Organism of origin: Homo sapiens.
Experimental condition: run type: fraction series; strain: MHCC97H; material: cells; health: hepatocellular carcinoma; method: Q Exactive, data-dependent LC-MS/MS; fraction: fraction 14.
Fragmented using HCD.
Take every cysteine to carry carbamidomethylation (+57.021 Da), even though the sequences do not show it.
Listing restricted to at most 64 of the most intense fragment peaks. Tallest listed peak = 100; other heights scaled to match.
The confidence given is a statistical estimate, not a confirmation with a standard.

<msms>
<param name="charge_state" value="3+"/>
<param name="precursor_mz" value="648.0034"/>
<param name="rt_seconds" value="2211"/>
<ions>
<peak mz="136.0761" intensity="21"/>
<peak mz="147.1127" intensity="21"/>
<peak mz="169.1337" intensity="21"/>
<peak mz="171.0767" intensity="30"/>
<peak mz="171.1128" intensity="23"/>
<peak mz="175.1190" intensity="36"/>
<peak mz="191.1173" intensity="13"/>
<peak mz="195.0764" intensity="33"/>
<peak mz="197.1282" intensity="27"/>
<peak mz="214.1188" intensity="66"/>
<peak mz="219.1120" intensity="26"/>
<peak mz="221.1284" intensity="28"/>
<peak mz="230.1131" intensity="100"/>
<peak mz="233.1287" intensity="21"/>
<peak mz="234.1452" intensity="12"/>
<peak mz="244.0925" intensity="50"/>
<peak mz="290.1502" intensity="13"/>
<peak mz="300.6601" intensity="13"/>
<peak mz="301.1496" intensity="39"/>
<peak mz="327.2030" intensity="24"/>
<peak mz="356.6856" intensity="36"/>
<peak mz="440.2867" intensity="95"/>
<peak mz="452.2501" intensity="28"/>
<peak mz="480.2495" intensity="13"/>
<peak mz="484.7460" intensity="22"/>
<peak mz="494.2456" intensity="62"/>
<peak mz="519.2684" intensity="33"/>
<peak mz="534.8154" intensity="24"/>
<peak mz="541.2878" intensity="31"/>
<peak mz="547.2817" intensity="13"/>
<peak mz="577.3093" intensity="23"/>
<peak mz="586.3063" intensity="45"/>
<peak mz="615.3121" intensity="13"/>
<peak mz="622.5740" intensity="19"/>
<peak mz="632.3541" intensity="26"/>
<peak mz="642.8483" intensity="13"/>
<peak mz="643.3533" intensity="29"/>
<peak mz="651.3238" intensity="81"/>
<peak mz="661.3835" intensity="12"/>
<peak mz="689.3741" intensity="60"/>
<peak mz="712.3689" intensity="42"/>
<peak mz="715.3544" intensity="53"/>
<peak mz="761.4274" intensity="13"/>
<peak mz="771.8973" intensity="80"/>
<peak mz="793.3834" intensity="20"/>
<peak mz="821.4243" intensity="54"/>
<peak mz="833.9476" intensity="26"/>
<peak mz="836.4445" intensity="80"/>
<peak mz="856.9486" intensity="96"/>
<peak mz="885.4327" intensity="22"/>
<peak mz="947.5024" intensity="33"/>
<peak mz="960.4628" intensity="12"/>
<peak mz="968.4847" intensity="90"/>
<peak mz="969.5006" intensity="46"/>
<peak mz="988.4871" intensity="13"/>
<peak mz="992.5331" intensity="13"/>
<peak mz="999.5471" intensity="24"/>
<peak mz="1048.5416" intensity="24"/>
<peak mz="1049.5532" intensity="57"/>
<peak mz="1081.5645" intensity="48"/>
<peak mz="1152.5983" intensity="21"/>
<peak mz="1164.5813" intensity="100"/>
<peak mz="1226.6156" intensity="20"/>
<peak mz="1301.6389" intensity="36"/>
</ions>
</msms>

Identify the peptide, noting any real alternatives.
TQAVLGAHDGGVFGLCALR
Chance of being right: 0.99

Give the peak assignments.
int(AV) 171.11, y1 175.12, int(GGV) 214.12, b2 230.11, b3 301.15, y4 519.27, y5 632.35, y12²⁺ 651.32, y6 689.37, b15²⁺ 712.37, y14²⁺ 715.35, y15²⁺ 771.90, y16²⁺ 821.42, y7 836.44, y17²⁺ 856.95, y9 992.53, y10 1049.55, y11 1164.58, y12 1301.64

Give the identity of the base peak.
m/z 230.1131 is b2: the first 2 residues (TQ), charge 1+.

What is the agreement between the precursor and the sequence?
Calculated m/z 648.0036 implies an error of -0.4 ppm.